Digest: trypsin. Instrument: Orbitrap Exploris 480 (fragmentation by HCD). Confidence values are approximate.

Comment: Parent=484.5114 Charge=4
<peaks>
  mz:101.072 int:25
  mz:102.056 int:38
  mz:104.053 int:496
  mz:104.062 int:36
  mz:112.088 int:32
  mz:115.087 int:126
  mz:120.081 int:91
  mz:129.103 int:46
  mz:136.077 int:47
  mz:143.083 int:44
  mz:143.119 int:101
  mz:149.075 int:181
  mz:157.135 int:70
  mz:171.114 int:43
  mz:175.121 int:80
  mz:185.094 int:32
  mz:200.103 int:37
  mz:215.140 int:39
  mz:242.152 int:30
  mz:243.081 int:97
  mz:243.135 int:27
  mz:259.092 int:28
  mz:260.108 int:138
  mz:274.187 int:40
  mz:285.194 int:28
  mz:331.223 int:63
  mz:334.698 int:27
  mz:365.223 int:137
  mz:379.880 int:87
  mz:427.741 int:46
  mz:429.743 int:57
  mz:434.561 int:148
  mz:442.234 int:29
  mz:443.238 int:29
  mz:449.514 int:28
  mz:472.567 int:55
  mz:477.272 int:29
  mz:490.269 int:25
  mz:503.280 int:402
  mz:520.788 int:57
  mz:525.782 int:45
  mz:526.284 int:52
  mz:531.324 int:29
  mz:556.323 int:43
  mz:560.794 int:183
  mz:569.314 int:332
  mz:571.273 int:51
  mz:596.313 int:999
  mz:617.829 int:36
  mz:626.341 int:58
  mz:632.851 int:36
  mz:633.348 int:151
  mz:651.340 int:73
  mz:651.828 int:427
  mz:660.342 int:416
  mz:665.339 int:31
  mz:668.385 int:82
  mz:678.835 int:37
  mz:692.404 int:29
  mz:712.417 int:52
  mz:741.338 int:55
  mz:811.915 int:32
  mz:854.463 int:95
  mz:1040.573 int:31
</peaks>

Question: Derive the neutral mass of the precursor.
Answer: Computed: 1934.016 Da. Method: (m/z − 1.00728) × 4.

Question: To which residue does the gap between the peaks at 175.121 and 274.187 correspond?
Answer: gap=99.066; residue=valine (V); residue mass=99.068

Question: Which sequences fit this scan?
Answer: AAGLEELNPSVWHKEVR [99%]

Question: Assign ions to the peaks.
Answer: y1 = 175.12, y2 = 274.19, y4 = 531.32, y5 = 668.39, y5^2 = 334.70, y6 = 854.46, y6^2 = 427.74, y7^2 = 477.27, y8 = 1040.57, y8^2 = 520.79, y9^2 = 569.31, y9^3 = 379.88, y10^2 = 626.34, y13^2 = 811.92, b2 = 143.08, b3 = 200.10, b5 = 442.23, b6 = 571.27, y9-17^2 = 560.79, y10-17^2 = 617.83, a2 = 115.09, AGL internal = 242.15, E immonium = 102.06, R-17 immonium = 112.09

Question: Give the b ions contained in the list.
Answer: b2, b3, b5 and b6.

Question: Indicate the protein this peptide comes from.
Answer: CRISPR associated protein Cas6 (DEACI_0128, A0A8S0W543), residues 186 to 202.

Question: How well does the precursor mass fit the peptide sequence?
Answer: The mass error is +8.0 ppm, as the calculated m/z is 484.5075.